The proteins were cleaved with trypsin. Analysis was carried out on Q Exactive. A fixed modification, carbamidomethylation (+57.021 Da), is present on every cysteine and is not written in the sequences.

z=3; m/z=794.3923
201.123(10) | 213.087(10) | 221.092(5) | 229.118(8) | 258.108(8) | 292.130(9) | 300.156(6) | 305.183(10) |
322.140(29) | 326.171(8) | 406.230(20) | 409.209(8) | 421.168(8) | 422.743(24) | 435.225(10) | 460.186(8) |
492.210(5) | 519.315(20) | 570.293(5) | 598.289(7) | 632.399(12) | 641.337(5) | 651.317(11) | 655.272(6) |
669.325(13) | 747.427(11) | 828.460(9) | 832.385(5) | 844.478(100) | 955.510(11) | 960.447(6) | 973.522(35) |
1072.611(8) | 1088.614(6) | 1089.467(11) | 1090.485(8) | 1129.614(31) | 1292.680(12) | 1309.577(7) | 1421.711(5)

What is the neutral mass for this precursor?
A neutral mass of 2380.155 Da follows from (m/z − 1.00728) × 3.

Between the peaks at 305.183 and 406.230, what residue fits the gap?
Observed 101.047, residue mass 101.048, matched to threonine (T).

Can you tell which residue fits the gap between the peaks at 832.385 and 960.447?
The step is 128.062; glutamine (Q) has residue mass 128.059 and matches it.

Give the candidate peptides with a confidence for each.
TGYLYAYQEYGVEPDILTSAK
How sure: 0.99

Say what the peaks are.
844.478 = y8; 973.522 = y9; 1129.614 = y11; 322.140 = b3; 422.743 = y8^2; 406.230 = y4; 519.315 = y5; 669.325 = b6; 632.399 = y6; 1292.680 = y12; 747.427 = y7; 651.317 = b6-H2O; 955.510 = y9-H2O; 435.225 = b4; 201.123 = y2-NH3; 305.183 = y3; 213.087 = int(PD); 292.130 = int(YQ); 326.171 = int(VEP); 229.118 = int(VE); 421.168 = int(YQE); 258.108 = int(QE); 1309.577 = b11; 598.289 = b5; 960.447 = b8; 492.210 = int(AYQE); 832.385 = b7; 641.337 = a6; 570.293 = a5; 221.092 = int(GY); 1421.711 = y13

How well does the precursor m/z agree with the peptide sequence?
The calculated value is m/z 794.3898, and the resulting error is +3.2 ppm.

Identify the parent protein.
Succinylornithine transaminase (astC, Q7N2G7), residues 232 to 252.

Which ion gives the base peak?
Peak m/z 844.478 -> y8: the last 8 residues (PDILTSAK), charge 1+.

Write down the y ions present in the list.
y3, y4, y5, y6, y7, y8, y9, y11, y12 and y13.